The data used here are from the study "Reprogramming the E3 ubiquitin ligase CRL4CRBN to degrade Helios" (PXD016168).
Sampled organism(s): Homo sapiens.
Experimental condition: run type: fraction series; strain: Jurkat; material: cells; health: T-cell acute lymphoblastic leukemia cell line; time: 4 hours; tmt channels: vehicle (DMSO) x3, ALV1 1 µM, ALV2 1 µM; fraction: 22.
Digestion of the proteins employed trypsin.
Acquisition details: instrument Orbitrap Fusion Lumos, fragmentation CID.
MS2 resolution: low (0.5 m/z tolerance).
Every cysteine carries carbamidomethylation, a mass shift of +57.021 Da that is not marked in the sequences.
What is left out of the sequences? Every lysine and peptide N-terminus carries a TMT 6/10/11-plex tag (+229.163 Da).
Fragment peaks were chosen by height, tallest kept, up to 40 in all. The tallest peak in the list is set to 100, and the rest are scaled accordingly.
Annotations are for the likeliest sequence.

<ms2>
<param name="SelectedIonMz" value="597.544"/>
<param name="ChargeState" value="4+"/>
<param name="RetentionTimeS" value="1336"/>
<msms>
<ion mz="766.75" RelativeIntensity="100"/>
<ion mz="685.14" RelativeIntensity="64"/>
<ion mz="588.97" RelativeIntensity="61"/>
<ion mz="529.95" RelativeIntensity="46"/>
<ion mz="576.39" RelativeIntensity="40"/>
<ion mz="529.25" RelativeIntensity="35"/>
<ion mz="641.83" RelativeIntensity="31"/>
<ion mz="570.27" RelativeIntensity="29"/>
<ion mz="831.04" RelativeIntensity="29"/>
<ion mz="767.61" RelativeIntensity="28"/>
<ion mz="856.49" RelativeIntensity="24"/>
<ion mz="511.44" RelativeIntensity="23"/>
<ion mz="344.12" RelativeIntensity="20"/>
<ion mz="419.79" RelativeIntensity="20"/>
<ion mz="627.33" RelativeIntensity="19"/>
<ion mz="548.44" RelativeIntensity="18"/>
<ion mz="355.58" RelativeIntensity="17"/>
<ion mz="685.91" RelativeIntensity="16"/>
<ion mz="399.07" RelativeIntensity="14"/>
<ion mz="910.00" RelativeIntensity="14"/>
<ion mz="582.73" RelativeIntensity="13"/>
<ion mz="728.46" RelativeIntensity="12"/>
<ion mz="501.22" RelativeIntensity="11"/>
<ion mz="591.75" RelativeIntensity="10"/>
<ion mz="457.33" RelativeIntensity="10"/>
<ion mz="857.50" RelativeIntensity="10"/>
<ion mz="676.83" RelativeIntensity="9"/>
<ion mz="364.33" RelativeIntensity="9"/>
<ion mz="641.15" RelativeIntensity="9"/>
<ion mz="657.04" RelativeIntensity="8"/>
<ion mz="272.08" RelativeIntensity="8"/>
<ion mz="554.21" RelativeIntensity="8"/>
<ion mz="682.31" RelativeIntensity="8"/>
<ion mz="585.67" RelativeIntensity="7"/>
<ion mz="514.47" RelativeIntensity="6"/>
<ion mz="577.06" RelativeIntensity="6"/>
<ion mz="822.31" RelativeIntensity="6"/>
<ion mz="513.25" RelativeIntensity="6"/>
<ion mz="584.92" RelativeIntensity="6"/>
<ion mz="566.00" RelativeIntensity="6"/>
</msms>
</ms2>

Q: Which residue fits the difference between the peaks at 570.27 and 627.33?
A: A gap of 57.06 fits glycine (G), residue mass 57.02.

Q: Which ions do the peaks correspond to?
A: 272.08 = y2, 529.25 = y9²⁺, 399.07 = y10³⁺, 641.15 = y11²⁺, 685.14 = y12²⁺, 766.75 = y13²⁺, 511.44 = y13³⁺, 682.31 = y18³⁺, 344.12 = b1, 570.27 = b3, 627.33 = b4, 728.46 = b5, 856.49 = b6, 657.04 = b10-H2O²⁺, 857.50 = b6 M+1

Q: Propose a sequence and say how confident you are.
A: NPEGTQYSSHPQMAAMRPR
Probability: 0.99

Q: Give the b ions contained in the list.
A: b1, b3, b4, b5 and b6.